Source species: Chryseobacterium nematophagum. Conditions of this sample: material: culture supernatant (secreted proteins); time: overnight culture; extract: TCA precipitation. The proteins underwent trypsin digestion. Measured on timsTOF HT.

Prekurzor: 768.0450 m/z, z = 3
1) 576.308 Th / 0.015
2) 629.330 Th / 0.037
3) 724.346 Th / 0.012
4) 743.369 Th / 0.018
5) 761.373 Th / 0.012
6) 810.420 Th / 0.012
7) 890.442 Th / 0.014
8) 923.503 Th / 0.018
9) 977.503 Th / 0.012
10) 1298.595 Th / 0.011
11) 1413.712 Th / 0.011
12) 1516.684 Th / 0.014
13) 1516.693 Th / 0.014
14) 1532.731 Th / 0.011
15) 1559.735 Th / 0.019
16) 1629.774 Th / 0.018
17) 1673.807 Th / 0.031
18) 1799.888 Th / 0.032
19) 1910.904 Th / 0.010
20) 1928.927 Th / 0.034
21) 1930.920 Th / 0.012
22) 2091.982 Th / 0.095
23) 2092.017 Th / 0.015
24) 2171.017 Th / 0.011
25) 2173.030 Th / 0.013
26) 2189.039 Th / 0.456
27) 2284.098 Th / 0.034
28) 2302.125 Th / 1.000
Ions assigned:
576.308  b10++
629.330  y6
743.369  y7
890.442  y8
923.503  b8
1516.684  y13
1629.774  y14
1673.807  b14
1799.888  y16
1910.904  y17-H2O
1928.927  y17
2091.982  y18
2171.017  y19-H2O
2189.039  y19
2302.125  prec
Peptide candidates: {"IPYEGILHLDC(cam)TFNPVGNDK": 0.99}
Modifications: carbamidomethylation on C11
Elemental formula: C103H156N26O32S
Bonds covered: 11 of 19
Protein match: arginine deiminase (D1631_01220, A0A3M7TCR7)
Position in protein: 190-209
Order not shown by the fragments: G5-I6, L9-D10, C11-T12, P15-K20